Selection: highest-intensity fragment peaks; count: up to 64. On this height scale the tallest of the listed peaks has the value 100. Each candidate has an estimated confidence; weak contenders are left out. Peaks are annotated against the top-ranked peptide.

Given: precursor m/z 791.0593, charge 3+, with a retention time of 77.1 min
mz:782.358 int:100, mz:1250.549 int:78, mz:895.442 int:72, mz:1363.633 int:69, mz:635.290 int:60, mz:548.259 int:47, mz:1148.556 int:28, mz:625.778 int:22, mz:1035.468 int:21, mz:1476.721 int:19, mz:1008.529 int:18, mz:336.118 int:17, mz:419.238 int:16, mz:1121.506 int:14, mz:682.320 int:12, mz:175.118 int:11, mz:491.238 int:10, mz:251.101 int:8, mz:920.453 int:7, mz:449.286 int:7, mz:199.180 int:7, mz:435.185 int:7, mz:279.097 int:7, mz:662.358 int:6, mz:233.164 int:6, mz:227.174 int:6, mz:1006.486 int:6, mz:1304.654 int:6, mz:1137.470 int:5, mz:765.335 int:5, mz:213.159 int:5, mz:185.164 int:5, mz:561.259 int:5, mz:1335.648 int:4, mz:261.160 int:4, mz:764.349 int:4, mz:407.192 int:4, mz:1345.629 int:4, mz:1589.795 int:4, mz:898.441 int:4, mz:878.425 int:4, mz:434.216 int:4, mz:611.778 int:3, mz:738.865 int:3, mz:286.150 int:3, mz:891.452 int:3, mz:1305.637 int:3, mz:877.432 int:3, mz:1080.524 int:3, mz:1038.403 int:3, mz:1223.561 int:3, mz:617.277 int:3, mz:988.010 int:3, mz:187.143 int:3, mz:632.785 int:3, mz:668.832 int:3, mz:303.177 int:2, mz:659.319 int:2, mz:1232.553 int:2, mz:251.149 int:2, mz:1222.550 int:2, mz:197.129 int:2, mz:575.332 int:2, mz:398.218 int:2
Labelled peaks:
| m/z | ion |
|---|---|
| 175.118 | y1 |
| 303.177 | y2 |
| 434.216 | y3 |
| 491.238 | y4 |
| 548.259 | y5 |
| 635.290 | y6 |
| 782.358 | y7 |
| 895.442 | y8 |
| 1008.529 | y9 |
| 213.159 | b2 |
| 449.286 | b4 |
| 891.452 | b8 |
| 1006.486 | b9 |
| 1121.506 | b10 |
| 561.259 | b10²⁺ |
| 1250.549 | b11 |
| 625.778 | b11²⁺ |
| 1363.633 | b12 |
| 682.320 | b12²⁺ |
| 1476.721 | b13 |
| 738.865 | b13²⁺ |
| 1589.795 | b14 |
| 286.150 | y2-NH3 |
| 617.277 | y6-H2O |
| 764.349 | y7-H2O |
| 765.335 | y7-NH3 |
| 877.432 | y8-H2O |
| 1345.629 | b12-H2O |
| 185.164 | a2 |
| 1222.550 | a11 |
| 199.180 | int(LI-CO) |
| 227.174 | int(LI) |
| 233.164 | int(LF-CO) |
| 261.160 | int(LF) |
Match: IVVHPTEDDDELILFSGGMQR (firm, 99%)
Modifications: none; Theoretical neutral mass: 2370.1526 Da; Bonds covered: 15 of 20; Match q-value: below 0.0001; Neutral mass: 2370.156 Da; Order taken from the database: I1-V2, V3-H4, P5-D8

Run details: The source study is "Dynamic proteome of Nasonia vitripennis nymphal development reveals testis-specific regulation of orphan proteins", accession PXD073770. The material is from Nasonia vitripennis. The proteins were cleaved with trypsin. Mass spectrometer: Q Exactive HF.